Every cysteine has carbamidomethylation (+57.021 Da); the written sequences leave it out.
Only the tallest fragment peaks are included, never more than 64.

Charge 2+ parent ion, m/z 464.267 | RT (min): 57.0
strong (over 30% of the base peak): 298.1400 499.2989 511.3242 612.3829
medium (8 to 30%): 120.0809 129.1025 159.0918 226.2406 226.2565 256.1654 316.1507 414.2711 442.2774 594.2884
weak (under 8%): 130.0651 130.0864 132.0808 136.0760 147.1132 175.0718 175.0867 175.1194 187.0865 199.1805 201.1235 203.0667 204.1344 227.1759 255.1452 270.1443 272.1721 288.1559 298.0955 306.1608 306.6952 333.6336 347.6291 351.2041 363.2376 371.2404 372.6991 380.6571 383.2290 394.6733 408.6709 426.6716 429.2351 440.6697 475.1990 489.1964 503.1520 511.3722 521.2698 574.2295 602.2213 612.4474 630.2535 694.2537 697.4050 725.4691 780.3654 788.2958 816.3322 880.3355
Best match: DSIIGAVPR (prob. 99%)
Modified residues: none; Molecular formula: C40H70N12O13; Monoisotopic mass: 926.5185 Da; Neutral mass: 926.519 Da; Order not fixed by the main ion series: D1-S2
Explained peaks: 175.12 -> y1, 272.17 -> y2, 371.24 -> y3, 442.28 -> y4, 499.30 -> y5, 612.38 -> y6, 306.70 -> y6^2, 725.47 -> y7, 363.24 -> y7^2, 203.07 -> b2, 316.15 -> b3, 429.24 -> b4, 255.15 -> y2-NH3, 298.14 -> b3-H2O, 175.07 -> a2, 288.16 -> a3, 199.18 -> int(II-CO), 201.12 -> int(SI), 227.18 -> int(II)

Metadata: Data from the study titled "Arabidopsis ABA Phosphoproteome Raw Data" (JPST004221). The origin of the sample is Arabidopsis thaliana. Conditions of this sample: strain: Col-0; genotype: wild type; material: shoot; treatment: abscisic acid (ABA); dose: 50 µM; time: 90 min; extract: phosphopeptide enrichment (HAMMOC). Proteolytic enzyme: trypsin. How were the spectra acquired? On Q Exactive, using HCD.